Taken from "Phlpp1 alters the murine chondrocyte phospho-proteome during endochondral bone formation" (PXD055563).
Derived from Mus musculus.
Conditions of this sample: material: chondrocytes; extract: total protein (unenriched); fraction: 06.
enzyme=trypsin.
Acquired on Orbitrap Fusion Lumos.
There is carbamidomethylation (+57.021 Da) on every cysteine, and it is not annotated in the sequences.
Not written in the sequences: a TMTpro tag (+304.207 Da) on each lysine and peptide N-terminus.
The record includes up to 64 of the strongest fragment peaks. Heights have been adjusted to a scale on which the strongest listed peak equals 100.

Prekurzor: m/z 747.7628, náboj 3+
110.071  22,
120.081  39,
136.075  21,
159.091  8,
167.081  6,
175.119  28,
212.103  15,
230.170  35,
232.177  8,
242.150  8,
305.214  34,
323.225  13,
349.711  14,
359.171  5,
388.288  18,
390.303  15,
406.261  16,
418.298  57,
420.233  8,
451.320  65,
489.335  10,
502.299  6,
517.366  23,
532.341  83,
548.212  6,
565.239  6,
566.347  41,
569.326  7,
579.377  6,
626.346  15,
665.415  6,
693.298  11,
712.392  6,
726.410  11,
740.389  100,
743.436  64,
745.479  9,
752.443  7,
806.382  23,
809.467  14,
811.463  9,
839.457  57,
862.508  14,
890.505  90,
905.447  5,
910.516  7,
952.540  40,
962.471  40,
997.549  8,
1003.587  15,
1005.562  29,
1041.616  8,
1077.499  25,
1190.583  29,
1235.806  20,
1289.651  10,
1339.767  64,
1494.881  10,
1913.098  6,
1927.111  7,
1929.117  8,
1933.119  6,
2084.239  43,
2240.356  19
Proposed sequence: LNPNFLQLSTGSVDK, probability 0.99
Calculated mass: 2240.2662 Da
Matched intensity: 40%
Bond coverage: 12 of 14
Source protein: CCR4-NOT transcription complex subunit 4 (Cnot4, Q8BT14)
Residues: 247-261
Taxon: Mus musculus
Residues the ladder does not order: P3-N4, Q7-L8
Identified fragments:
110.071  22 [?],
120.081  39 [immonium F],
136.075  21 [?],
159.091  8 [?],
167.081  6 [?],
175.119  28 [?],
212.103  15 [?],
230.170  35 [?],
232.177  8 [?],
242.150  8 [?],
305.214  34 [cleaved tag],
323.225  13 [?],
349.711  14 [?],
359.171  5 [int PNF],
388.288  18 [?],
390.303  15 [a1],
406.261  16 [?],
418.298  57 [b1],
420.233  8 [?],
451.320  65 [y1],
489.335  10 [?],
502.299  6 [int FLQL],
517.366  23 [?],
532.341  83 [b2],
548.212  6 [?],
565.239  6 [?],
566.347  41 [y2],
569.326  7 [?],
579.377  6 [?],
626.346  15 [?],
665.415  6 [y3],
693.298  11 [?],
712.392  6 [?],
726.410  11 [b4-NH3],
740.389  100 [?],
743.436  64 [b4],
745.479  9 [?],
752.443  7 [y4],
806.382  23 [?],
809.467  14 [y5],
811.463  9 [?],
839.457  57 [?],
862.508  14 [a5],
890.505  90 [b5],
905.447  5 [?],
910.516  7 [y6],
952.540  40 [?],
962.471  40 [?],
997.549  8 [y7],
1003.587  15 [b6],
1005.562  29 [?],
1041.616  8 [?],
1077.499  25 [?],
1190.583  29 [?],
1235.806  20 [?],
1289.651  10 [?],
1339.767  64 [?],
1494.881  10 [?],
1913.098  6 [?],
1927.111  7 [?],
1929.117  8 [?],
1933.119  6 [?],
2084.239  43 [?],
2240.356  19 [?]